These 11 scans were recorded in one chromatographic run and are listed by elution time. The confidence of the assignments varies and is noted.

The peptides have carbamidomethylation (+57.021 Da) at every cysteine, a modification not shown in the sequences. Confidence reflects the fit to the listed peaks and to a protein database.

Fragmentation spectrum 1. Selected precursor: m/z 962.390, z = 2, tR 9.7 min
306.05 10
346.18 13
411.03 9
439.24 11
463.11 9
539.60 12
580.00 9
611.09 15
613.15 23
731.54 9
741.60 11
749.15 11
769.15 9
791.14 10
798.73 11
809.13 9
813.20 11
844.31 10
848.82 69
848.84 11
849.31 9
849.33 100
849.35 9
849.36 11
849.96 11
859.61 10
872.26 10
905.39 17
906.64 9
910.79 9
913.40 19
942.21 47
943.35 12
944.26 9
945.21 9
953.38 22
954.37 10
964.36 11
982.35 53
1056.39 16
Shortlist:
1) QVPGGGGGGGSGGGGGSGGGGS[Phospho]GGGR: uncertain
2) QVPGGGGGGGSGGGGGS[Phospho]GGGGSGGGR: outside chance
Localization is not certain.
Peak assignments for the first candidate:
- y4, 346.18
- y14, 1056.39
- y24²⁺, 848.82
- b5, 439.24
- y13-NH3, 982.35
- y25-H3PO4²⁺, 849.36
- prec-H3PO4²⁺, 913.40
- prec-H2O²⁺, 953.38
- y24²⁺ 13C, 849.33

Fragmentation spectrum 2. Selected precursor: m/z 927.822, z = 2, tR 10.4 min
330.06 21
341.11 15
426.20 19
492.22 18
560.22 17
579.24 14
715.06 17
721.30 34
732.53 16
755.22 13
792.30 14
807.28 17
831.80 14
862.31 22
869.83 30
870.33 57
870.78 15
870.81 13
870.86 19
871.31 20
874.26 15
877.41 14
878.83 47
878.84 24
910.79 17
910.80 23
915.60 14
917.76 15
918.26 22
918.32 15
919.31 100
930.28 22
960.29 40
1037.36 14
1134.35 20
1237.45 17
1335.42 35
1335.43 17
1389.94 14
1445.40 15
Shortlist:
1) NQGGYGGSSSSSSY[Phospho]GS[Phospho]GR: outside chance
2) NQGGYGGSSSSSS[Phospho]Y[Phospho]GSGR: outside chance
3) NQGGYGGSSSSSS[Phospho]YGS[Phospho]GR: outside chance
4) NQGGYGGSSSSS[Phospho]SY[Phospho]GSGR: outside chance
Localization is not certain.
Peak assignments for the first candidate:
- y8, 960.29
- y10 +SS, 1134.35
- y13 +GGS, 1335.43
- y17²⁺, 870.81
- b8, 721.30
- y8-H3PO4, 862.31
- y13-H3PO4, 1237.45
- b6-NH3, 560.22
- prec-H3PO4²⁺, 878.83
- prec-NH3²⁺, 919.31
- y17²⁺ 13C, 871.31

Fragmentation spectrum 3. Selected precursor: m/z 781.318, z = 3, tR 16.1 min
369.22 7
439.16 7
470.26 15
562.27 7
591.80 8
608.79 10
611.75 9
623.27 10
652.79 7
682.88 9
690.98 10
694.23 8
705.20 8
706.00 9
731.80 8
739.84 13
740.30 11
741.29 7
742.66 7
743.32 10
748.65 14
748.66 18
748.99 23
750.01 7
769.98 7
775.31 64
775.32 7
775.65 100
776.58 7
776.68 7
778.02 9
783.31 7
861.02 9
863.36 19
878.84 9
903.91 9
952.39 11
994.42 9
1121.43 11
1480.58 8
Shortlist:
1) EKT[Phospho]PSPKEEDEEPES[Phospho]PPEK: favoured
2) EKTPS[Phospho]PKEEDEEPES[Phospho]PPEK: outside chance
Localization is not certain.
Peak assignments for the first candidate:
- y4, 470.26
- y7 +PES[Phospho], 863.36
- y9 +EE, 1121.43
- y16²⁺, 952.39
- b3 +EKT[Phospho], 439.16
- b12²⁺, 740.30
- b10-H3PO4²⁺, 562.27
- b13-H3PO4²⁺, 739.84
- prec-H3PO4³⁺, 748.65
- prec-H2O³⁺, 775.31
- prec-NH3³⁺, 775.65
- prec-H3PO4³⁺ 13C, 748.99

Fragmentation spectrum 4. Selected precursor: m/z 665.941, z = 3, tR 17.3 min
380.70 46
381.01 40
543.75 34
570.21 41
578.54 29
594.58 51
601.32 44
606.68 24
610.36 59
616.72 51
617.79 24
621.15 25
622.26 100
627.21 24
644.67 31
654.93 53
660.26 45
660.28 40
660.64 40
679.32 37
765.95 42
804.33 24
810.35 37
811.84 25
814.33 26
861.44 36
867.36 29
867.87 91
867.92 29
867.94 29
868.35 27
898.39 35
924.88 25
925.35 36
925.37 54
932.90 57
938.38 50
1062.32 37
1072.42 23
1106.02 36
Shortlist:
1) MMNGGHY[Phospho]TYSENRVEK: favoured
2) MMNGGHYTY[Phospho]SENRVEK: outside chance
Localization is not certain.
Peak assignments for the first candidate:
- y7, 861.44
- y13²⁺, 810.35
- y14²⁺ +N, 867.36
- y15²⁺ +M, 932.90
- y15³⁺, 622.26
- b15²⁺, 925.35
- prec-NH3³⁺, 660.26

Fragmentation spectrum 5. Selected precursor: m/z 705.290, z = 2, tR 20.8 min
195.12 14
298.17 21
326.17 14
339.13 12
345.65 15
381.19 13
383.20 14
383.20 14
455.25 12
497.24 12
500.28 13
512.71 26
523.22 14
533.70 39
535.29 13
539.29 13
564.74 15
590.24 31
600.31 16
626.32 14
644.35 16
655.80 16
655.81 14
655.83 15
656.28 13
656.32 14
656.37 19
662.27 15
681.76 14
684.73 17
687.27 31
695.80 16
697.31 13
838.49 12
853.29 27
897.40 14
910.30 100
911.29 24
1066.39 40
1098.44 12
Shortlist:
1) ETIGVGSY[Phospho]SECK: probable
Residues whose order the peaks leave open: E1-T2, G4-V5, S7-Y8, S9-K12
Peak assignments:
- y4, 523.22
- y6 +SY[Phospho], 853.29
- y7 +G, 910.30
- y9 +GV, 1066.39
- y9²⁺, 533.70
- y10²⁺ +I, 590.24
- b5, 500.28
- b3-H2O, 326.17
- b4-H2O, 383.20
- b6-H2O, 539.29
- b7-H2O, 626.32

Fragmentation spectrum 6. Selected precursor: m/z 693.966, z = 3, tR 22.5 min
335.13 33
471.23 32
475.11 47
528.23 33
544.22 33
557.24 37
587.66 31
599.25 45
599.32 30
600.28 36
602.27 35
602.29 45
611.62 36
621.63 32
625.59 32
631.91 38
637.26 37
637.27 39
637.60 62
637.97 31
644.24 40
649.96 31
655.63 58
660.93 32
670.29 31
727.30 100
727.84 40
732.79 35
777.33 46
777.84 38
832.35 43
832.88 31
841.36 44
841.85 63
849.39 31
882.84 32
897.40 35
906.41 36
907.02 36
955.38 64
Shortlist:
1) AVDNQVY[Phospho]VATAS[Phospho]PARDDK: uncertain
2) AVDNQVY[Phospho]VAT[Phospho]ASPARDDK: outside chance
Localization is not certain.
Peak assignments for the first candidate:
- y12²⁺, 727.30
- y16²⁺, 955.38
- y16³⁺, 637.27
- y17³⁺ +V, 670.29
- b5, 528.23
- y13-H3PO4²⁺, 727.84
- y14-NH3²⁺, 832.35
- y16-H3PO4²⁺, 906.41
- y16³⁺ 13C, 637.60

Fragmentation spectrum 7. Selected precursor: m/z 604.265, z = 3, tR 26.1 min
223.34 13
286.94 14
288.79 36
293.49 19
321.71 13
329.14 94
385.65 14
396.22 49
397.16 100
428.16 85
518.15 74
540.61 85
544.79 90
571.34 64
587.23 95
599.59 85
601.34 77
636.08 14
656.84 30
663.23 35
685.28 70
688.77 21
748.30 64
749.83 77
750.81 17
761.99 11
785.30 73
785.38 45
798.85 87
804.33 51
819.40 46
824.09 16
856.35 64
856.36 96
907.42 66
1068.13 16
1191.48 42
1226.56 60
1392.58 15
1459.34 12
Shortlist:
1) VDNLTY[Phospho]RTS[Phospho]PDTLR: favoured
2) VDNLTYRT[Phospho]S[Phospho]PDTLR: outside chance
3) VDNLTY[Phospho]RT[Phospho]SPDTLR: outside chance
Localization is not certain.
Peak assignments for the first candidate:
- y5, 601.34
- y10²⁺, 685.28
- y12²⁺ +NL, 798.85
- y13²⁺ +D, 856.35
- b3 +VDN, 329.14

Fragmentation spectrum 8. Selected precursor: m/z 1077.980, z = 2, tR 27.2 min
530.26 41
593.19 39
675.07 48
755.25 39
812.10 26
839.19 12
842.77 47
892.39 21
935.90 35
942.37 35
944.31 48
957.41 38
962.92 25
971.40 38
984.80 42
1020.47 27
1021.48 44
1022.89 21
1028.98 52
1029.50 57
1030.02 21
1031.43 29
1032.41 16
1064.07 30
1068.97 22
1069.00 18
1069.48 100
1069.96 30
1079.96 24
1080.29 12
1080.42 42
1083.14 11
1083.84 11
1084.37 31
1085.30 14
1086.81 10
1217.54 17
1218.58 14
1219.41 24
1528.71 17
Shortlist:
1) DKS[Phospho]PVREPIDNLT[Phospho]PEER: probable
Residues whose order the peaks leave open: K2-E7, P8-D10, N11-T13, P14-R17
Peak assignments:
- y4, 530.26
- y16²⁺, 1020.47
- b7, 892.39
- b10 +PID, 1217.54
- prec-H3PO4²⁺, 1028.98
- prec-H2O²⁺, 1068.97
- prec-NH3²⁺, 1069.48

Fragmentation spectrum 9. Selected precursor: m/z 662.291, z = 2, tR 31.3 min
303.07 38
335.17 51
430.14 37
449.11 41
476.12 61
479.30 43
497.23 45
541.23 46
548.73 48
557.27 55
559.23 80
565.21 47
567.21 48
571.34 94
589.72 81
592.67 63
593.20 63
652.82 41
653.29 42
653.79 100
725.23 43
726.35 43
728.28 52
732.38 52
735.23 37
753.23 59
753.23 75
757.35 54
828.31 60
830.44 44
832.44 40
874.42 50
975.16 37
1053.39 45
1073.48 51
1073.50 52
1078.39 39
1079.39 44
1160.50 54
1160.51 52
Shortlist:
1) YSY[Phospho]VCPDLVK: secure
Residues whose order the peaks leave open: P6-L8, V9-K10
Peak assignments:
- y5, 571.34
- y7 +VC, 830.44
- y8 +Y[Phospho], 1073.48
- y9 +S, 1160.51
- b4, 593.20
- b5 +C, 753.23
- b8 +PDL, 1078.39
- b3-H2O, 476.12
- b5-H2O, 735.23
- a4, 565.21
- a5, 725.23
- prec-H2O²⁺, 653.29
- prec-NH3²⁺, 653.79
- int. SY[Phospho]V, 430.14
- b8 13C, 1079.39

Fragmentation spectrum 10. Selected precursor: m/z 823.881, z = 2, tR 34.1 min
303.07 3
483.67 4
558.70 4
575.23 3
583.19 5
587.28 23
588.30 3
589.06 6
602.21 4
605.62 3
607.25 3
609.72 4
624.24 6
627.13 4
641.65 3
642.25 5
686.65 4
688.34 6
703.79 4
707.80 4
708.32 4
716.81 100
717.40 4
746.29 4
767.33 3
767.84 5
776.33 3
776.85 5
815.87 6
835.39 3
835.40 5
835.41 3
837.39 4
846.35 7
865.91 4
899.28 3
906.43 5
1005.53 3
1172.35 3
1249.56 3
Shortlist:
1) ITPSY[Phospho]VAFTPEGER: probable
Residues whose order the peaks leave open: P3-Y5, F8-T9, P10-R14
Peak assignments:
- y5, 587.28
- y7 +FT, 835.40
- y8 +A, 906.43
- y12²⁺, 716.81
- y13²⁺ +T, 767.33
- b5, 642.25
- y12-H2O²⁺, 707.80
- b5-H2O, 624.24
- y13²⁺ 13C, 767.84

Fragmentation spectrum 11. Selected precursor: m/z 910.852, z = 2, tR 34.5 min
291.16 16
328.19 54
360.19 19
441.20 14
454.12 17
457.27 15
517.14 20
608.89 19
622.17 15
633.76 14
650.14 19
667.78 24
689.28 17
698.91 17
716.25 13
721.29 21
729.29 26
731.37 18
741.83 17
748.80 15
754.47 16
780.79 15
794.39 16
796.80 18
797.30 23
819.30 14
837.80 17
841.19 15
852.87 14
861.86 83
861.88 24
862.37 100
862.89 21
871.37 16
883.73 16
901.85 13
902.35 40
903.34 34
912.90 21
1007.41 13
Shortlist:
1) DIVENY[Phospho]FMRDS[Phospho]GSK: uncertain
2) DIVENY[Phospho]FMRDSGS[Phospho]K: uncertain
Localization is not certain.
Peak assignments for the first candidate:
- y6, 729.29
- y8 +FM, 1007.41
- y12²⁺, 796.80
- b3 +DIV, 328.19
- b13²⁺, 837.80
- y4-H3PO4, 360.19
- prec-H3PO4²⁺, 861.86
- prec-H2O²⁺, 901.85
- prec-NH3²⁺, 902.35
- y12²⁺ 13C, 797.30
- prec-H3PO4²⁺ 13C, 862.37

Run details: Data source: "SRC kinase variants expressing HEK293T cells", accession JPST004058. The biological material was derived from Homo sapiens. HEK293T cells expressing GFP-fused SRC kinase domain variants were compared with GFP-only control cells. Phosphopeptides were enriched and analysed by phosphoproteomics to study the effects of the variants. The sample: strain: HEK293T; material: cell lysate; extract: TiO2 phosphopeptide enrichment. Proteolysis: trypsin.